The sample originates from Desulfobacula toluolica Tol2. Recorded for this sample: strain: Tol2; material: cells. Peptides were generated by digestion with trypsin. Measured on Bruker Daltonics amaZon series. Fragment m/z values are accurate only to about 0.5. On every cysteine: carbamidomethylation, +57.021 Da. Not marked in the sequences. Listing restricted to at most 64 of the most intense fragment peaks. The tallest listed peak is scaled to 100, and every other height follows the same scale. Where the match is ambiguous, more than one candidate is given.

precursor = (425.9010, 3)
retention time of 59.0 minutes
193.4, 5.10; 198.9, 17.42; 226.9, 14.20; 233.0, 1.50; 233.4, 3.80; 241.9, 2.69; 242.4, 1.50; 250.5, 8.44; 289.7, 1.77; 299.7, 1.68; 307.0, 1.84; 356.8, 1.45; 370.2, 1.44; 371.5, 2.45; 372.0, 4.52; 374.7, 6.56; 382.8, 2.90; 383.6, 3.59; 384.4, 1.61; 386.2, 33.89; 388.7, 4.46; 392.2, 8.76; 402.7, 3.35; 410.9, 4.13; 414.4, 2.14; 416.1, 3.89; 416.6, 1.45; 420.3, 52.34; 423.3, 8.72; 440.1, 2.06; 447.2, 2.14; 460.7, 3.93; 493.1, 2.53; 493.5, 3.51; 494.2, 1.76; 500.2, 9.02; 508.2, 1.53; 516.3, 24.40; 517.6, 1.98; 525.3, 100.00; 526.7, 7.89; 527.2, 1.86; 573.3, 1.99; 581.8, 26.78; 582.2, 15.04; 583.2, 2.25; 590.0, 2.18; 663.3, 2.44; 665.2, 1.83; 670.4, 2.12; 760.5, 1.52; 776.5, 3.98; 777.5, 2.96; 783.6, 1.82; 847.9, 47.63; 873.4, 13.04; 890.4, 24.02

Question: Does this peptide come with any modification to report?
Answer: None.

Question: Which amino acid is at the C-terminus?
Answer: The residue is arginine (R).

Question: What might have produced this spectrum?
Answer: ILEHIGLNPNR
Match probability: 0.99

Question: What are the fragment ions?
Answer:
y3: 386.2
y4: 500.2
y4^2: 250.5
y6: 670.4
y7^2: 392.2
y8^2: 460.7
y9^2: 525.3
y10^2: 581.8
b2: 226.9
b4: 493.1
b6: 663.3
b7: 776.5
b7^2: 388.7
b8: 890.4
y9-H2O^2: 516.3
b8-NH3: 873.4
p-H2O^3: 420.3

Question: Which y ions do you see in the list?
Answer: y3, y4, y6, y7, y8, y9 and y10.

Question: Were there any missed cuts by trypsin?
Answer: Missed sites: 0.